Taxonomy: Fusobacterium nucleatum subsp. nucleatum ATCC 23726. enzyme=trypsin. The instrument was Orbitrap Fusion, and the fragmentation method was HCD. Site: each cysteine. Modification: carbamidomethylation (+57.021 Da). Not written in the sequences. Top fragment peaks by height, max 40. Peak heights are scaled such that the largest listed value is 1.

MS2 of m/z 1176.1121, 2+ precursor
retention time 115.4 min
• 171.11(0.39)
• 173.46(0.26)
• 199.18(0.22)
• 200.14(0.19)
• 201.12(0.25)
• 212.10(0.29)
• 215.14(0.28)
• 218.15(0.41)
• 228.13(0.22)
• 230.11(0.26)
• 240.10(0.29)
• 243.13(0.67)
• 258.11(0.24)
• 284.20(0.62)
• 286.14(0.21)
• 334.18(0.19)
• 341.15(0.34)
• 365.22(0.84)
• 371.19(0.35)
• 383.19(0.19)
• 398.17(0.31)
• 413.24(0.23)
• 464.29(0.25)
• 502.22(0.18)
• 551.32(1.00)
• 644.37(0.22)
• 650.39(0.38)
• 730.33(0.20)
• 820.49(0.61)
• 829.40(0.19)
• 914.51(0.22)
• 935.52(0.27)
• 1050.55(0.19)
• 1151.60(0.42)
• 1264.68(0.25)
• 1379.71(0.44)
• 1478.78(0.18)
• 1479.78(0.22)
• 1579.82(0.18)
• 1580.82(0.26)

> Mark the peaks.
  218.15 y2 +AK
  365.22 y3 +F
  464.29 y4 +V
  551.32 y5 +S
  650.39 y6 +V
  820.49 y8 +GL
  935.52 y9 +D
  1050.55 y10 +D
  1151.60 y11 +T
  1264.68 y12 +I
  1379.71 y13 +D
  1478.78 y14 +V
  1579.82 y15 +T
  171.11 b2 +GI
  284.20 b3 +I
  200.14 y2-18
  201.12 y2-17
  212.10 internal QT-18
  215.14 internal IT
  230.11 internal QT
  286.14 internal DGL
  334.18 internal SVF
  1479.78 y14 M+1
  1580.82 y15 M+1

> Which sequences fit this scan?
GIIDQTGSTVDITDDGLVSVFAK - fairly high

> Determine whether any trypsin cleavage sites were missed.
No missed cleavages.

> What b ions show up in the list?
b2 and b3.

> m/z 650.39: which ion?
For m/z 650.39, the assignment is y6: the last 6 residues (VSVFAK), charge 1+.

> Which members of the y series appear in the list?
y2, y3, y4, y5, y6, y8, y9, y10, y11, y12, y13, y14 and y15.